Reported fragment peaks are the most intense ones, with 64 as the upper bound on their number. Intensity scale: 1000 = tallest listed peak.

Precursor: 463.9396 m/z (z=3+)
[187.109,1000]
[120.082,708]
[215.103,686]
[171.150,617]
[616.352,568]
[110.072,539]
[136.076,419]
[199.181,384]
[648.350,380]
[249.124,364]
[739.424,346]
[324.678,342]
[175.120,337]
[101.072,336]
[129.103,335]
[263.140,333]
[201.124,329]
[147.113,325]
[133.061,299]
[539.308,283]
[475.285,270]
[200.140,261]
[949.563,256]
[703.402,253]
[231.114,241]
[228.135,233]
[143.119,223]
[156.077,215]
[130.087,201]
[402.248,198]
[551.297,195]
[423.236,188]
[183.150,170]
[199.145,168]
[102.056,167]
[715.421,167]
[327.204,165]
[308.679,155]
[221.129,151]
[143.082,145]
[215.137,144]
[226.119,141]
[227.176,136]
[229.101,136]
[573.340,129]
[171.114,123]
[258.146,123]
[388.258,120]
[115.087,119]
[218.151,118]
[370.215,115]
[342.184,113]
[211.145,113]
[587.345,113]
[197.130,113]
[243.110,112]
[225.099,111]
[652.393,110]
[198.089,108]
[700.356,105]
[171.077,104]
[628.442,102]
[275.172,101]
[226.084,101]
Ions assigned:
* 171.150 = a2
* 110.072 = imm H
* 739.424 = y7
* 175.120 = y1
* 101.072 = imm Q
* 539.308 = y5
* 475.285 = y9^2
* 949.563 = y9
* 228.135 = internal-AVG
* 402.248 = y4
* 423.236 = b4-H2O
* 199.145 = b2
* 327.204 = b3
* 370.215 = y7^2
* 652.393 = y6
Putative peptide: VVQNPLSLHAVGR
Estimated confidence: confident, 99%
Modifications: none | Molecular formula: C61H104N20O17 | Precursor error: +5.8 ppm | Matched intensity: 26% | Backbone bonds with an ion: 8 of 12 | Protein match: Chromatin structure-remodeling complex subunit RSC1 (RSC2, A0A1D8PCV8) | Neutral mass: 1388.797 Da | Stretches of unproven order: P5-L6, A10-G12

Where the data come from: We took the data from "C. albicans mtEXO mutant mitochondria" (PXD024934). The specimen is from Candida albicans. Sample conditions: material: isolated mitochondria; extract: FASP trypsin digest. Digest: trypsin. Measured on LTQ Orbitrap Elite (HCD).